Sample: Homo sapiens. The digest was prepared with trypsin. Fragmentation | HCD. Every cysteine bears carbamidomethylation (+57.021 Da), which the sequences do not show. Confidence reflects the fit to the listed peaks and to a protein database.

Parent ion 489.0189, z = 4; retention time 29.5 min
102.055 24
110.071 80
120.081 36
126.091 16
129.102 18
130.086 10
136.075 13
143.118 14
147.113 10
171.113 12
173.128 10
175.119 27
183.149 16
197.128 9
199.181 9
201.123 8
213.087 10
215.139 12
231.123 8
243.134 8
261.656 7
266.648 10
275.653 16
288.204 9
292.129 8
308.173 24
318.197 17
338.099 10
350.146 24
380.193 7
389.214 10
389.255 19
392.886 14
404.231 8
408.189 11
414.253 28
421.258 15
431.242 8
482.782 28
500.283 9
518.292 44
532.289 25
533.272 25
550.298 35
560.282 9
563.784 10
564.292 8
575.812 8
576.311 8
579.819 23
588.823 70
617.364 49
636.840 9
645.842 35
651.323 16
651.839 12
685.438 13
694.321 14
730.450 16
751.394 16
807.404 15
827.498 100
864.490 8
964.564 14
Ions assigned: 175.119 y1 +R | 288.204 y2 +L | 389.255 y3 +T | 518.292 y4 +E | 617.364 y5 +V | 730.450 y6 +I | 827.498 y7 +P | 414.253 y7++ | 964.564 y8 +H | 482.782 y8++ | 588.823 y10++ +PD | 392.886 y10+++ | 645.842 y11++ +N | 171.113 b1 +[+42.0106]-K | 308.173 b2 +H | 421.258 b3 +L | 550.298 b4 +E | 275.653 b4++ | 389.214 b6++ +IN | 563.784 b9++ +PDH | 500.283 y4-H2O | 579.819 y10-H2O++ | 636.840 y11-H2O++ | 404.231 b3-NH3 | 532.289 b4-H2O | 533.272 b4-NH3 | 266.648 b4-H2O++ | 143.118 a1 | 197.128 internal TL-H2O | 213.087 internal PD | 215.139 internal TL | 243.134 internal LE | 350.146 internal PDH | 380.193 internal HLE | 560.282 internal PDHPI | 102.055 imm E | 110.071 imm H
Likeliest peptide: [+42.0106]-KHLEINPDHPIVETLR
Confidence: 0.99
Mods: acetylation on the N-terminus
Formula: C87H141N25O26
Monoisotopic mass: 1952.0480 Da
Precursor mass error: -0.7 ppm
From protein: Heat shock protein HSP 90-beta (HSP90AB1, P08238)
Location: 624-639
Protein's organism: Homo sapiens
Measured neutral mass: 1952.046 Da
Stretches of unproven order: P7-D8